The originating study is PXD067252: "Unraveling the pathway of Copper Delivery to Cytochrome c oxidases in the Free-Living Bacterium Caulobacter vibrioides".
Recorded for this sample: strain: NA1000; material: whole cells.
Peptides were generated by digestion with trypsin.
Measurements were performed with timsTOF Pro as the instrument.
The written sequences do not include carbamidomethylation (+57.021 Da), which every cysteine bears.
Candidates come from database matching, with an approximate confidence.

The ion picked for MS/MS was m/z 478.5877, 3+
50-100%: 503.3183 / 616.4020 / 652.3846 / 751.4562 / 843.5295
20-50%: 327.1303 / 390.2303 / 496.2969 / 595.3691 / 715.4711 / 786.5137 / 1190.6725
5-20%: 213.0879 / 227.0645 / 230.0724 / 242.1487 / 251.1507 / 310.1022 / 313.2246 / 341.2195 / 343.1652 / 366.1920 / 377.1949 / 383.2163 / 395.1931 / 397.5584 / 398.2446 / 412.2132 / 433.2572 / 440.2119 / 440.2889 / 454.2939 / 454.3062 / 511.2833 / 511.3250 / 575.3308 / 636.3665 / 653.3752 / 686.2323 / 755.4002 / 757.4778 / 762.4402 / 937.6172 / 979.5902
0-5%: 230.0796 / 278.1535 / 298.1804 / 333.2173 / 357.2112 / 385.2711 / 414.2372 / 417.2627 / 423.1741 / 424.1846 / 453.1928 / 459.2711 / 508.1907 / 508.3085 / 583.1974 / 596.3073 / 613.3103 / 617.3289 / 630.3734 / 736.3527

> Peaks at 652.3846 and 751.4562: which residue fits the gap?
The residue matching the gap of 99.0716 is valine (V), residue mass 99.0684.

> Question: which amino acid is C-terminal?
R, arginine.

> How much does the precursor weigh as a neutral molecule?
(m/z − 1.00728) × 3 = 1432.741 Da.

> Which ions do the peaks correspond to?
383.2163: y3 +HAR
496.2969: y4 +L
595.3691: y5 +V
652.3846: y6 +G
751.4562: y7 +V
1190.6725: y11
397.5584: y11+++
366.1920: y3-NH3
227.0645: b2-NH3
327.1303: int PDN
440.2119: int PDNI
596.3073: int PDNIVG

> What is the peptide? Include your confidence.
DQPDNIVGVLHAR
Certainty: secure, 99%
Alternative assignments: none in contention
Another precursor seems to contribute: LGAVIIGVSK/2 at m/z 478.81, with b3 242.1487, b4 341.2195, b5 454.3062, y5 503.3183, y6 616.4020, y7 715.4711, y8 786.5137, y9 843.5295